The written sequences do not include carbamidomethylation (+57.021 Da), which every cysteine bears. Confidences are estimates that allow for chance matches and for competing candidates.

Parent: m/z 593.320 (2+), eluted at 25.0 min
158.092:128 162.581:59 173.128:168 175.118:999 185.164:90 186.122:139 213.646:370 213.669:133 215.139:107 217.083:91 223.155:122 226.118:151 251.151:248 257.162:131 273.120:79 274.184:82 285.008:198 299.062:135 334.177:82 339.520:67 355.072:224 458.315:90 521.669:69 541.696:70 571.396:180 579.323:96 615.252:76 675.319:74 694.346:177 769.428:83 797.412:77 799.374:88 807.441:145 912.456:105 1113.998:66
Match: DNRNDLAIVR (prob. 99%)
PTMs: none | Chemical formula: C48H84N18O17 | Explained intensity: 36% | Bond coverage: 5 of 9 | Protein: Multifunctional 2-oxoglutarate metabolism enzyme (kgd, P9WIS5) | Location: 1134-1143 | Neutral mass: 1184.625 Da | Order not fixed by the main ion series: D1-D5
Interpreted peaks: 175.118 = y1 | 274.184 = y2 | 458.315 = y4 | 571.396 = y5 | 615.252 = b5 | 799.374 = b7 | 912.456 = b8 | 158.092 = y1-NH3 | 257.162 = y2-NH3

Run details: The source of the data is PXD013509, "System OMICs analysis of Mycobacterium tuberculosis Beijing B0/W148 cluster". The sample originates from Mycobacterium tuberculosis. Conditions of this sample: material: cells; medium: Middlebrook 7H9 with OADC; extract: whole-cell lysate, in-gel trypsin digest. The protein sample was treated with trypsin for digestion. The peptides were measured on Q Exactive.